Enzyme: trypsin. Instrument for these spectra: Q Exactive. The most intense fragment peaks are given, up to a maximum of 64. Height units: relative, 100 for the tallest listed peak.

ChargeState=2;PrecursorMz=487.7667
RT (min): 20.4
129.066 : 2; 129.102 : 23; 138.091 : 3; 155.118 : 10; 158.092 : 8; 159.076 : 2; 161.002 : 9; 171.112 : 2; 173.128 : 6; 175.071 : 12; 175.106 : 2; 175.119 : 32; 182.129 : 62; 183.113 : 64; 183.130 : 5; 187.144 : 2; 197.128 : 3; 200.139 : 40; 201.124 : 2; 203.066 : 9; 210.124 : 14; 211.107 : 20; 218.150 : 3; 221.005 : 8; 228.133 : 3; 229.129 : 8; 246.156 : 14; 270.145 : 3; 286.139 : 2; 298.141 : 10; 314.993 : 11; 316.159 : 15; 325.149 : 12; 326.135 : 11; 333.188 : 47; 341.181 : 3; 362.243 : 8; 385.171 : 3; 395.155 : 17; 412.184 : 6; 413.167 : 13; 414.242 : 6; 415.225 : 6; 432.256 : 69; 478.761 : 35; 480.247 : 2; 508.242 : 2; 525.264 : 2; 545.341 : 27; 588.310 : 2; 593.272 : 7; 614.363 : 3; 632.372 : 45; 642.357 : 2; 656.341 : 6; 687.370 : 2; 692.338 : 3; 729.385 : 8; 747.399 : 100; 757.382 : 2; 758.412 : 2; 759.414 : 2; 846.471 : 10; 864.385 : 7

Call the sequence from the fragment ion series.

The precursor sits at m/z 487.7667 with charge 2+, so the neutral mass is 973.519 Da.

y ions read from the C-terminal end; the starting point is water plus a proton (19.018):
y1 175.119: +156.101 = R
y2 246.156: +71.037 = A
y3 333.188: +87.032 = S
y4 432.256: +99.068 = V
y5 545.341: +113.085 = L/I
y6 632.372: +87.031 = S
y7 747.399: +115.027 = D
y8 846.471: +99.072 = V
Gap from the last y ion to MH+: 128.06 = Q

The b series is read from the N-terminus and starts from a proton (1.007):
b2 228.133: +227.126 = a gap (could be A + R, or L/I + N, or Q + V, in either order)
b? 729.385: +501.252 = residues not identified by this step
Whole peptide (MH+, less water) minus the last b ion: 227.13 = a gap (could be A + R, or L/I + N, or Q + V, in either order)

Record: peptide QVDSLVSAR, matched; mass 973.519 Da, calculated. The masses do not tell L from I, so that choice is not read from the ladders.

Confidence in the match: high
Identified fragments:
747.399 y_7
432.256 y_4
183.113 internal SL-H2O
333.188 y_3
632.372 y_6
200.139 a_2
478.761 precursor-H2O++
175.119 y_1
545.341 y_5
211.107 b_2-NH3
316.159 y_3-NH3
210.124 b_2-H2O
246.156 y_2
413.167 b_4-NH3
175.071 internal DS-CO
325.149 b_3-H2O
326.135 b_3-NH3
846.471 y_8
203.066 internal DS
229.129 y_2-NH3
729.385 b_7
158.092 y_1-NH3
412.184 b_4-H2O
414.242 y_4-H2O
173.128 internal SL-CO
228.133 b_2
614.363 y_6-H2O
201.124 internal SL
525.264 b_5-H2O
159.076 internal SA